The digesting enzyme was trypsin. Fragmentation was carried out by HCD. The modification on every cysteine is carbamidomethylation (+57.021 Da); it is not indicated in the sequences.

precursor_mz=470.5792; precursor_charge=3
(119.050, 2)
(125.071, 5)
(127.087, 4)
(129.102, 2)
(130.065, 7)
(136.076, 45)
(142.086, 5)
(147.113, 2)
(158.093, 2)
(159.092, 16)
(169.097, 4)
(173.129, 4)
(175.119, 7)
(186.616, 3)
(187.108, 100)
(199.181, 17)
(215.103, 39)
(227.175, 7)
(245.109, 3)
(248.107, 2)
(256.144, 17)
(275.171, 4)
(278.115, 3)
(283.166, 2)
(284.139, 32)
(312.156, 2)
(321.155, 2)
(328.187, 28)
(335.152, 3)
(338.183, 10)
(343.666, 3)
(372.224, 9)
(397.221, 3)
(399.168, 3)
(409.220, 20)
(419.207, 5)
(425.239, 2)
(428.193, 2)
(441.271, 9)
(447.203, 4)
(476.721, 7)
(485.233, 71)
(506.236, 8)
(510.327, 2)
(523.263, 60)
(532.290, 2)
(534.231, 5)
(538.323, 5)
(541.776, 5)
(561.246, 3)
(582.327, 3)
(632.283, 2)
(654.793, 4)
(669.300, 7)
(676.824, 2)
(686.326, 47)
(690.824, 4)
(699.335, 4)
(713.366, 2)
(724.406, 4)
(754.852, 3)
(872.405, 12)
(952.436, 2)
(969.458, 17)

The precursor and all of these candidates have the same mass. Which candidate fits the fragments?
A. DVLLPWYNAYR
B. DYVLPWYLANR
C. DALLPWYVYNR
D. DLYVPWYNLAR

A. Ion matches (b and y): 15 for A, 1 for B, 1 for C and 1 for D.

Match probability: 0.99
Marked peaks: 136.08 [immonium Y] | 158.09 [y1-NH3] | 159.09 [immonium W] | 175.12 [y1] | 187.11 [a2] | 199.18 [LL-CO internal] | 215.10 [b2] | 227.18 [LL internal] | 256.14 [PW-CO internal] | 278.12 [YN internal] | 284.14 [PW internal] | 321.16 [y2-NH3] | 328.19 [b3] | 335.15 [y5-NH3^2] | 338.18 [y2] | 343.67 [y5^2] | 397.22 [LPW internal] | 409.22 [y3] | 428.19 [y6-NH3^2] | 441.27 [b4] | 447.20 [PWY internal] | 476.72 [y7-NH3^2] | 485.23 [y7^2] | 506.24 [y4-NH3] | 510.33 [a5] | 523.26 [y4] | 538.32 [b5] | 541.78 [y8^2] | 561.25 [PWYN internal] | 632.28 [PWYNA internal] | 669.30 [y5-NH3] | 686.33 [y5] | 724.41 [b6] | 872.41 [y6] | 952.44 [y7-NH3] | 969.46 [y7]